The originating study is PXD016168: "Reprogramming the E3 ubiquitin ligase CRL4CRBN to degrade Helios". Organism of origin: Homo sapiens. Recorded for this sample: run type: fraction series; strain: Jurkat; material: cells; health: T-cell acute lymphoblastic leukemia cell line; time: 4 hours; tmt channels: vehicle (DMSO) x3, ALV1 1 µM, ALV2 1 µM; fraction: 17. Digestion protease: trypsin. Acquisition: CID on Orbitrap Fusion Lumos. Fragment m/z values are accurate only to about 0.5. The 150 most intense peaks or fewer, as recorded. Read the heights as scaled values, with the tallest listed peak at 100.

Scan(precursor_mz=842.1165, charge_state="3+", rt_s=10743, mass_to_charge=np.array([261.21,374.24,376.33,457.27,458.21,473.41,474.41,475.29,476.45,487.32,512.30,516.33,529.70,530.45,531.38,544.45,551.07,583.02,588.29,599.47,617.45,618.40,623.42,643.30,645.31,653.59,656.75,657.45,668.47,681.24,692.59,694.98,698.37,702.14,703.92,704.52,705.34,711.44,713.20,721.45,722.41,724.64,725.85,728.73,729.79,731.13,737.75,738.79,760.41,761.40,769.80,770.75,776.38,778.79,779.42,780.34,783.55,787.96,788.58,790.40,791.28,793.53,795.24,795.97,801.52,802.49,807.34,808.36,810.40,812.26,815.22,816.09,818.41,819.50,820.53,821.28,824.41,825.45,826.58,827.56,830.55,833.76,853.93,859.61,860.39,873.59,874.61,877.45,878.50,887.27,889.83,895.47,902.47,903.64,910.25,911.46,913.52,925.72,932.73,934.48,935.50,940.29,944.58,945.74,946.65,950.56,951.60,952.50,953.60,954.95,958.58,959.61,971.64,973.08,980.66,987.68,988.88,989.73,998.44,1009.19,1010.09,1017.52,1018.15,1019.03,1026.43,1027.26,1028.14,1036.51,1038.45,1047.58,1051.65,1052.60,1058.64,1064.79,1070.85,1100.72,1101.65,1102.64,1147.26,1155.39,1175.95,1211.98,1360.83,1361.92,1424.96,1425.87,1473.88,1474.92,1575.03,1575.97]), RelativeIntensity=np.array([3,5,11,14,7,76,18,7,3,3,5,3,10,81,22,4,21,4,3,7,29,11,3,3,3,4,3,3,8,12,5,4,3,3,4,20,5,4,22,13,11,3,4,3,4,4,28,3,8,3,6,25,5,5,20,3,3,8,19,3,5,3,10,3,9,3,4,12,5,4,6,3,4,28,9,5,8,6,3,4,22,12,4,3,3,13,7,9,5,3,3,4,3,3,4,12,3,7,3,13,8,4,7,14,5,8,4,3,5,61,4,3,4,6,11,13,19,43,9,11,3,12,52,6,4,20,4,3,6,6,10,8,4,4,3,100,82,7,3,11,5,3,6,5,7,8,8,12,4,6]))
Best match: [+229.1629]-SVQTDINLPYLTMDSSGPK[+229.1629]
Reliability: confident, 99%
Close rivals: none found
Modifications: a TMT 6/10/11-plex tag on the N-terminus and a TMT 6/10/11-plex tag on K19 | Matched intensity: 50% | Backbone bonds with an ion: 13 of 18 | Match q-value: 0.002 | Neutral mass: 2523.328 Da | Peptide ends: one end was not made by the enzyme | Stretches of unproven order: S1-Q3, T4-I6, P9-Y10
Matched peaks:
y1	376.33
y2	473.41
y3	530.45
y4	617.45
y5	704.52
y6	819.50
y7	950.56
y8	1051.65
y11²⁺	713.20
b3	544.45
b6	873.59
b7	987.68
b8	1100.72
b8²⁺	551.07
b10	1360.83
b10²⁺	681.24
b11	1473.88
b11²⁺	737.75
b12	1575.03
b14²⁺	911.46
b15²⁺	954.95
b16²⁺	998.44
y6-H2O	801.52
b15-H2O²⁺	945.74
b17-H2O²⁺	1017.52
y2+i	474.41
y3+i	531.38
y4+i	618.40
y5+i	705.34
y6+i	820.53
b6+i	874.61
y7+i	951.60
y8+i	1052.60
b8+i	1101.65
b10+i	1361.92